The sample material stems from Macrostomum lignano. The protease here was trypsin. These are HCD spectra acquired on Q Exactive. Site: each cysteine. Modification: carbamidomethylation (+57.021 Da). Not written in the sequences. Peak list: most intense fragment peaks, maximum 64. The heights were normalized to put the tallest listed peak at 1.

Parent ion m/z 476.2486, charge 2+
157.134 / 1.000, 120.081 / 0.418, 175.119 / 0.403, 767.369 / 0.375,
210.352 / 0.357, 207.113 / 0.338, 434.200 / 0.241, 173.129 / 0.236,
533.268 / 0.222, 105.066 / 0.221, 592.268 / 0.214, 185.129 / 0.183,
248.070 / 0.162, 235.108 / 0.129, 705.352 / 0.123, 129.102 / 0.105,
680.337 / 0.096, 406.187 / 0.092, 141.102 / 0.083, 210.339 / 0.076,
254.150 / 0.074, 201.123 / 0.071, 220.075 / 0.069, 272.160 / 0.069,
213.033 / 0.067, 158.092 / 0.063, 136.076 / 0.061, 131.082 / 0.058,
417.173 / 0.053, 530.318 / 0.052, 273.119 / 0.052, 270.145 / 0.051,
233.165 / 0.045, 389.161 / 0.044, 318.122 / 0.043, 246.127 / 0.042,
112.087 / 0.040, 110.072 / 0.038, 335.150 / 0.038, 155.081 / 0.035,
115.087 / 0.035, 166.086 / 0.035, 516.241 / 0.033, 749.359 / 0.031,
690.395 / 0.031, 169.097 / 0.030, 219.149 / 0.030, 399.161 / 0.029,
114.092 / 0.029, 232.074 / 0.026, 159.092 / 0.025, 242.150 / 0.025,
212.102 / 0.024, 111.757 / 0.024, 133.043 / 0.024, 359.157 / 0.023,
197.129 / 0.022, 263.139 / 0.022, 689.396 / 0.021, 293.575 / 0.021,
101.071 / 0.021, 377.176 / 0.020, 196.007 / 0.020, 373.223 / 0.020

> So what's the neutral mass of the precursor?
Neutral mass = 2 × (m/z − 1.00728) = 950.483 Da.

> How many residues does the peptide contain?
The peptide has 9 residues.

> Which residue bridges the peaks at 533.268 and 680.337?
The residue mass of phenylalanine (F) is 147.068, which matches the gap of 147.069.

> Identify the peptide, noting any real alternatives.
AISFVGSDR (confident)

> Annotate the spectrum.
| m/z | ion |
|---|---|
| 112.087 | imm R-NH3 |
| 120.081 | imm F |
| 157.134 | a2 |
| 158.092 | y1-NH3 |
| 173.129 | internal-IS-CO |
| 175.119 | y1 |
| 185.129 | b2 |
| 201.123 | internal-IS |
| 207.113 | internal-SF-CO |
| 235.108 | internal-SF |
| 254.150 | b3-H2O |
| 272.160 | b3 |
| 273.119 | y2-NH3 |
| 359.157 | internal-VGSD |
| 377.176 | y3 |
| 417.173 | y4-NH3 |
| 434.200 | y4 |
| 516.241 | y5-NH3 |
| 533.268 | y5 |
| 680.337 | y6 |
| 749.359 | y7-H2O |
| 767.369 | y7 |

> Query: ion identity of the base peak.
The ion observed at m/z 157.134 is a2. It represents the first 2 residues (AI), charge 1+, minus CO.

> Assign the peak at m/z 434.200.
For m/z 434.200, the assignment is y4: the last 4 residues (GSDR), charge 1+.

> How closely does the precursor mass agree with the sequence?
We calculate m/z 476.2483, so the error is +0.5 ppm.